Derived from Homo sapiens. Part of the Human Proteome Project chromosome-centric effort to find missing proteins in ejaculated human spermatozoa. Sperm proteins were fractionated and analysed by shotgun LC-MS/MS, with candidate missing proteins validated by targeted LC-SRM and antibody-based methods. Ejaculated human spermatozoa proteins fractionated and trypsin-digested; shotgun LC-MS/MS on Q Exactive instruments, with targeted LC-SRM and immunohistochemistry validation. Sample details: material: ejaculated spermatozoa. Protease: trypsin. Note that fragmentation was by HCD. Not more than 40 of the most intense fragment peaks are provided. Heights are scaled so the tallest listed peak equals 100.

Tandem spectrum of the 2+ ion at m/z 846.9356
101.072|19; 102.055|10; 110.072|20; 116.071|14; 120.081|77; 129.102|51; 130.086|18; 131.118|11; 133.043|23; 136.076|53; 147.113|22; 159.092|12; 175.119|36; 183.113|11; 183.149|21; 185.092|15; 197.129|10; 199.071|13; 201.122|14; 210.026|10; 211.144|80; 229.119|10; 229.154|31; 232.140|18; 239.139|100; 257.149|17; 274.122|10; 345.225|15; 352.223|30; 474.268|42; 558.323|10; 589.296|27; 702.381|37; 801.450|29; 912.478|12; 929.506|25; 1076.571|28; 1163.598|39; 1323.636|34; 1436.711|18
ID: (ac)-TLLC(cam)SFQVLDELGR
Estimated confidence: confident, 99%
Theoretical neutral mass: 1691.8553 Da
Error: +0.8 ppm
Bonds covered: 12 of 13
Protein: Cathepsin F (CTSF, Q9UBX1)
Stretches of unproven order: T1-L2
Fragment annotation:
mz,ion
239.139,b2-H2O
120.081,imm. F
474.268,y4
1163.598,y10
702.381,y6
175.119,y1
1323.636,y11
229.154,a2
352.223,b3-H2O
801.450,y7
1076.571,y9
589.296,y5
929.506,y8
133.043,imm. C(cam)
101.072,imm. Q
232.140,y2
1436.711,y12
257.149,b2
345.225,y3
201.122,internal-LD-CO
116.071,a1
912.478,y8-NH3
274.122,internal-LC(cam)
229.119,internal-LD
102.055,imm. E